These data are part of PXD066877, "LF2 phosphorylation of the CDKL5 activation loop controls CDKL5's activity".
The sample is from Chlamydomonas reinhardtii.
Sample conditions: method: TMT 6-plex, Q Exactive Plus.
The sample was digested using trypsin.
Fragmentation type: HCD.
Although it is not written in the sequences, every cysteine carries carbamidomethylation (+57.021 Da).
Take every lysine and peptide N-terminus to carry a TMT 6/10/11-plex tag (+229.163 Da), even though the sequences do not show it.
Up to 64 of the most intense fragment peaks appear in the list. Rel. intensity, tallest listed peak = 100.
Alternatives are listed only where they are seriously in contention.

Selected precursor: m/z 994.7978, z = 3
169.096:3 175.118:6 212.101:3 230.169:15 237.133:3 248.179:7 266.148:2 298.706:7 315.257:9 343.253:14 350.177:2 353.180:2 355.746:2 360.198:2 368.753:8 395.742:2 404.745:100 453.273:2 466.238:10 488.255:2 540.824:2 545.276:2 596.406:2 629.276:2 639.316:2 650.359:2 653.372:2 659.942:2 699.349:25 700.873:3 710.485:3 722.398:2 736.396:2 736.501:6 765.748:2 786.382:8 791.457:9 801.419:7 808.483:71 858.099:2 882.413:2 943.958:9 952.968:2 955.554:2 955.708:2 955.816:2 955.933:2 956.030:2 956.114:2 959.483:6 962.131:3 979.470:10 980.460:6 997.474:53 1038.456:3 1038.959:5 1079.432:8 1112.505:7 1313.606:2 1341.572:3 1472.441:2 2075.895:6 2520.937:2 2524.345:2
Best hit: IPRPDPPASGGGS[Phospho]AAGGDDPNSPGGGAGGAR selected as M+1
Confidence: fair, 65%
Competing matches: IPRPDPPAS[Phospho]GGGSAAGGDDPNSPGGGAGGAR selected as M+1 (speculative, 35%)
The peaks do not settle the modification site.
Protein match: Uncharacterized protein (CHLRE_15g639100v5, A0A2K3CWR1) | Precursor neutral mass: 2981.372 Da (M+1 peak)
What each peak is under the best match: 169.096: PA internal, 175.118: y(1), 212.101: PN internal, 230.169: cleaved tag, 266.148: PPA internal, 298.706: b(3)^2, 315.257: a(1), 343.253: b(1), 350.177: y(9)^2, 353.180: PPAS internal, 360.198: y(4), 395.742: b(5)-H2O^2, 404.745: b(5)^2, 453.273: b(6)^2, 466.238: PRPD internal, 488.255: y(6), 545.276: y(7), 596.406: b(3), 699.349: y(9), 700.873: b(13)-H3PO4^2, 736.396: b(14)-H3PO4^2, 786.382: y(10), 791.457: b(5)-NH3, 808.483: b(5), 882.413: y(11)-H2O, 943.958: b(19)-H3PO4^2, 979.470: y(12)-H2O, 997.474: y(12), 1038.456: y(26)-H3PO4^2, 1038.959: y(26)-H3PO4^2 M+1, 1112.505: y(13), 1341.572: y(16), 2075.895: y(26)-H3PO4